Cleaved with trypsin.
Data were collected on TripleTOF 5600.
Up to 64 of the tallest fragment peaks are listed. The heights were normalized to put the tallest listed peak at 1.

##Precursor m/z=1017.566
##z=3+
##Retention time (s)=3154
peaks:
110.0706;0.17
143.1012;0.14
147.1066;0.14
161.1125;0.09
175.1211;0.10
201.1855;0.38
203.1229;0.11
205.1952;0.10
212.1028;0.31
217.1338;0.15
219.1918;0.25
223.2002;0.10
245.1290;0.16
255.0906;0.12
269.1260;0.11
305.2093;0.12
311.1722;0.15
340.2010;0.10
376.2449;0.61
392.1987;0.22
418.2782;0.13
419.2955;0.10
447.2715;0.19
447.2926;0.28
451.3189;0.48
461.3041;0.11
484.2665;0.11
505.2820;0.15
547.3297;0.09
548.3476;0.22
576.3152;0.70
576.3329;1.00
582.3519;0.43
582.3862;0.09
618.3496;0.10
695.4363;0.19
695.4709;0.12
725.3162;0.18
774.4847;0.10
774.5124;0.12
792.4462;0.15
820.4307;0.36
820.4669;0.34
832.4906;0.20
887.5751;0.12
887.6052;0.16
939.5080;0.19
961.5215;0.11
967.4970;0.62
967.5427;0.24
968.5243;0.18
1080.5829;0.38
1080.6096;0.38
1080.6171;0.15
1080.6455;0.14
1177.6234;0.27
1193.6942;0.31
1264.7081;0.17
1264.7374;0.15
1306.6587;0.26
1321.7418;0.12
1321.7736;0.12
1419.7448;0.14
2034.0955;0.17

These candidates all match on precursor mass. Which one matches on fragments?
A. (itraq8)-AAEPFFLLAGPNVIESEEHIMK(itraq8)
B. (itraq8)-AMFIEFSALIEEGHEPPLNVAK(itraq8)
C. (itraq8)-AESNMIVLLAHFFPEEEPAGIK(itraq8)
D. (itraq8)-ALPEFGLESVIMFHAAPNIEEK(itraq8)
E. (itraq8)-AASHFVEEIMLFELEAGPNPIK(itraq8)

Choice A, (itraq8)-AAEPFFLLAGPNVIESEEHIMK(itraq8). b and y ions matched to peaks: 15 for A, 2 for B, 2 for C, 2 for D and 5 for E.

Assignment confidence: near certain
Peak labels:
- 110.07: H immonium
- 269.13: internal GPN
- 311.17: internal PNV
- 376.24: b1
- 392.20: internal PFF
- 419.30: a2
- 447.29: b2
- 451.32: y1
- 505.28: internal PFFL
- 576.33: b3
- 582.35: y2
- 695.44: y3
- 820.47: b5
- 832.49: y4
- 1080.61: b7
- 1177.62: y7
- 1193.69: b8
- 1264.74: b9
- 1306.66: y8
- 1321.74: b10
- 1419.74: y9